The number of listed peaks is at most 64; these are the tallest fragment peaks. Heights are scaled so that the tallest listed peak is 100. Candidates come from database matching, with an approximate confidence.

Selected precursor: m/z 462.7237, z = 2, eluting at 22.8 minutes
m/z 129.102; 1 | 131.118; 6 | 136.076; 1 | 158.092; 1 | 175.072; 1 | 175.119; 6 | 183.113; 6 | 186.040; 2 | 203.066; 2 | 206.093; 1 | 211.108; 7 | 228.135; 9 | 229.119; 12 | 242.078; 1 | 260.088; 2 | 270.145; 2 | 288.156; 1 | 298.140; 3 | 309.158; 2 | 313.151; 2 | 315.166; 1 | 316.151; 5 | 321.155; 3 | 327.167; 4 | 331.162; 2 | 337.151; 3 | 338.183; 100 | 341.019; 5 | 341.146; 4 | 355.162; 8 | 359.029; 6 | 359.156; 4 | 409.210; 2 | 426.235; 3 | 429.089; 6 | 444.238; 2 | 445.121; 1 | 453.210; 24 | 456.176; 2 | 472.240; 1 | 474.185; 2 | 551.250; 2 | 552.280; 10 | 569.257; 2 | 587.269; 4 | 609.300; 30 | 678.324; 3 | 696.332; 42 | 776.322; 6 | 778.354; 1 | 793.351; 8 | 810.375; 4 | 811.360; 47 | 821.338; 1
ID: LN(+0.98)SGVDYR - 99%
Modified residues: deamidation on N2 | Calculated monoisotopic mass: 923.4349 Da | Error: -2.2 ppm | Share of listed intensity explained: 79% | Measured neutral mass: 923.433 Da
Fragment annotation:
mz,ion
136.076,Imm-Y
158.092,y1-NH3
175.072,internal N(+0.98)S-CO
175.119,y1
203.066,internal N(+0.98)S
211.108,b2-H2O
229.119,b2
242.078,internal N(+0.98)SG-H2O
260.088,internal N(+0.98)SG
288.156,a3
298.140,b3-H2O
316.151,b3
321.155,y2-NH3
338.183,y2
355.162,b4-H2O
359.156,internal N(+0.98)SGV
453.210,y3
472.240,b5
552.280,y4
569.257,b6-H2O
587.269,b6
609.300,y5
678.324,y6-H2O
696.332,y6
793.351,y7-H2O
811.360,y7

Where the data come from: The sample was sourced from Homo sapiens. Digestion of the proteins employed trypsin. The data were collected using HCD fragmentation.